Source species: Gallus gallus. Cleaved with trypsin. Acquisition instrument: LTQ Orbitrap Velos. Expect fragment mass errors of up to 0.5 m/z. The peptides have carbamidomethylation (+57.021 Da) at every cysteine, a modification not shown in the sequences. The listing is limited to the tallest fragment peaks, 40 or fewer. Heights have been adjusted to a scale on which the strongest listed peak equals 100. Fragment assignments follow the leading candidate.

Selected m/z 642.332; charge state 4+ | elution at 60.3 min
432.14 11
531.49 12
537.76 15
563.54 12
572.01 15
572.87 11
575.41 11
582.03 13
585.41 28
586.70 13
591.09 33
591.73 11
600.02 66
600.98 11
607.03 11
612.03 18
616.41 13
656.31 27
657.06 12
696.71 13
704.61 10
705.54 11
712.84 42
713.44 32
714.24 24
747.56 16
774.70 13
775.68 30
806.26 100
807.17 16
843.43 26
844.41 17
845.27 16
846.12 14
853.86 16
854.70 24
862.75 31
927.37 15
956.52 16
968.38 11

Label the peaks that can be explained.
mz,ion
747.56,y6
600.02,y10^2+
806.26,y13^2+
862.75,y14^2+
927.37,y15^2+
585.41,b5
843.43,b7
956.52,b8
572.01,b9^2+
968.38,b16^2+
591.09,y10-H2O^2+
432.14,y3 or y11-H2O^3+
712.84,y12^2+ or b18^3+
844.41,b7 iso1

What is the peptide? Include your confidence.
RQDNAEELWLLHSNIDSIEKR
ID confidence: 0.99
Runners-up: nothing close

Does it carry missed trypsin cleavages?
Missed sites: 2, after R1 and K20.

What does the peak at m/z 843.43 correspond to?
The peak at m/z 843.43 belongs to b7, i.e. the first 7 residues (RQDNAEE), charge 1+.

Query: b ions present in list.
b5, b7, b8, b9 and b16.

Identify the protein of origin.
Myotubularin-related protein 9 (MTMR9, A0A8V0YK87), residues 42 to 62 (not unique: other genes encoding it, 1).